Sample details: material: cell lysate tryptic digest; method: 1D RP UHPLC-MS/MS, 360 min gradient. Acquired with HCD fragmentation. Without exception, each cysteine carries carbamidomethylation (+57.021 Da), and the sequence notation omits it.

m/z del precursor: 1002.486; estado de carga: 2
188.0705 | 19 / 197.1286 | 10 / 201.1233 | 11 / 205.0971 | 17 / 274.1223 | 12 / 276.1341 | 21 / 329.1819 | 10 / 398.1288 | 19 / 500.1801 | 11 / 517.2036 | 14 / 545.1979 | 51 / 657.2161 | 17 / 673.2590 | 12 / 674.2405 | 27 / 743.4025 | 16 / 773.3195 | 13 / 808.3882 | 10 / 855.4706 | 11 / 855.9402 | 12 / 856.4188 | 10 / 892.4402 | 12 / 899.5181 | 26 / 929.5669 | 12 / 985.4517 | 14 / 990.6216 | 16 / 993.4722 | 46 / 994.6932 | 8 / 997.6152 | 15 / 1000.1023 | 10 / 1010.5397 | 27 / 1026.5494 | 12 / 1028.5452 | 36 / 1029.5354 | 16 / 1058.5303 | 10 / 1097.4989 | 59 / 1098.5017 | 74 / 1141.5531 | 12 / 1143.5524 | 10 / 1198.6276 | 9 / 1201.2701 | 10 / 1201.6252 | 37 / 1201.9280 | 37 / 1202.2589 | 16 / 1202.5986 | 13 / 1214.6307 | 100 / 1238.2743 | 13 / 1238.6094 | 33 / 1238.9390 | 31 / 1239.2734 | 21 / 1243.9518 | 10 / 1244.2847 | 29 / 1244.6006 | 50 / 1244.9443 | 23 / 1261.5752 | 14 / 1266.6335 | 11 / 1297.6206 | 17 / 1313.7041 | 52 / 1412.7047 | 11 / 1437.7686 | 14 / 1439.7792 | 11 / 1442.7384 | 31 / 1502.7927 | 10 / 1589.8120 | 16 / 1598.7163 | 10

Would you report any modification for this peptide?
No modification to report.

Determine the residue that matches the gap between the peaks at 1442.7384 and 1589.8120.
The gap comes to 147.0736. The residue that fits is phenylalanine (F), residue mass 147.0684.

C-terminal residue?
The residue is tryptophan (W).

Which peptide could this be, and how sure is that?
QGDNFEVWERPLSGLAW
Confidence in the match: firm, 99%

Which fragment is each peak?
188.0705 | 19 [none] / 197.1286 | 10 [none] / 201.1233 | 11 [int. LS] / 205.0971 | 17 [y1] / 274.1223 | 12 [none] / 276.1341 | 21 [y2] / 329.1819 | 10 [int. SGLA] / 398.1288 | 19 [b4-NH3] / 500.1801 | 11 [none] / 517.2036 | 14 [none] / 545.1979 | 51 [b5-NH3] / 657.2161 | 17 [none] / 673.2590 | 12 [b6-H2O] / 674.2405 | 27 [b6-NH3] / 743.4025 | 16 [y7] / 773.3195 | 13 [b7-NH3] / 808.3882 | 10 [b14^2] / 855.4706 | 11 [none] / 855.9402 | 12 [none] / 856.4188 | 10 [b15-NH3^2] / 892.4402 | 12 [none] / 899.5181 | 26 [y8] / 929.5669 | 12 [none] / 985.4517 | 14 [none] / 990.6216 | 16 [none] / 993.4722 | 46 [precursor-H2O^2] / 994.6932 | 8 [none] / 997.6152 | 15 [none] / 1000.1023 | 10 [none] / 1010.5397 | 27 [y9-H2O] / 1026.5494 | 12 [none] / 1028.5452 | 36 [y9] / 1029.5354 | 16 [none] / 1058.5303 | 10 [none] / 1097.4989 | 59 [none] / 1098.5017 | 74 [none] / 1141.5531 | 12 [none] / 1143.5524 | 10 [none] / 1198.6276 | 9 [none] / 1201.2701 | 10 [none] / 1201.6252 | 37 [none] / 1201.9280 | 37 [none] / 1202.2589 | 16 [none] / 1202.5986 | 13 [none] / 1214.6307 | 100 [y10] / 1238.2743 | 13 [none] / 1238.6094 | 33 [none] / 1238.9390 | 31 [none] / 1239.2734 | 21 [none] / 1243.9518 | 10 [none] / 1244.2847 | 29 [none] / 1244.6006 | 50 [none] / 1244.9443 | 23 [none] / 1261.5752 | 14 [b10] / 1266.6335 | 11 [none] / 1297.6206 | 17 [none] / 1313.7041 | 52 [y11] / 1412.7047 | 11 [none] / 1437.7686 | 14 [none] / 1439.7792 | 11 [none] / 1442.7384 | 31 [y12] / 1502.7927 | 10 [none] / 1589.8120 | 16 [y13] / 1598.7163 | 10 [b14-NH3]

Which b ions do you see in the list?
b10 and b14.